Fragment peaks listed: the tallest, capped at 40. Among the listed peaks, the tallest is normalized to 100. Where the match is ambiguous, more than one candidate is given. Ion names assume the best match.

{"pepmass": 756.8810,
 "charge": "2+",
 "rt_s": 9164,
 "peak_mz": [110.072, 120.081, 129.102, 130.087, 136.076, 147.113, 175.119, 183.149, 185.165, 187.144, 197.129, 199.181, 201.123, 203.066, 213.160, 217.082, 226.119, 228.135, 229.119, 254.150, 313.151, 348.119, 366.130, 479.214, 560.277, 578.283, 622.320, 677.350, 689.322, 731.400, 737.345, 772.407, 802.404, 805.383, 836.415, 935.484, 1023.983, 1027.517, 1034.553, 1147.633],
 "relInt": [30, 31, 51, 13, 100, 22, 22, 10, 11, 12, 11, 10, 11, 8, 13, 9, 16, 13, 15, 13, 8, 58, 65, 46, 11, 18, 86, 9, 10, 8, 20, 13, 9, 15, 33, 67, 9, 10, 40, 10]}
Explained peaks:
  147.113 y1
  622.320 y5
  737.345 y6
  836.415 y7
  935.484 y8
  1034.553 y9
  1147.633 y10
  203.066 b2
  366.130 b3
  479.214 b4
  578.283 b5
  677.350 b6
  129.102 y1-H2O
  130.087 y1-NH3
  348.119 b3-H2O
  560.277 b5-H2O
  185.165 internal-LV-CO
  213.160 internal-LV
  313.151 internal-PSQ
  136.076 Y immonium
Best match: DSYLVVVDPSQYK
Probability correct: 0.99
Alternatives: none found
Mods: none; Chemical formula: C69H105N15O23; Theoretical neutral mass: 1511.7508 Da; Precursor error: -2.2 ppm; Explained intensity: 72%; From protein: Vacuolar protein sorting-associated protein 39 homolog (Vps39, Q9VEA2); Position in protein: 218-230

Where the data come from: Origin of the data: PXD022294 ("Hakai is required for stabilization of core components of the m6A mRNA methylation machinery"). Source organism: Drosophila melanogaster. Sample conditions: strain: S2R+; material: cells; genotype: control knockdown (lacZ dsRNA). The proteins underwent trypsin digestion. These are HCD spectra acquired on Q Exactive Plus.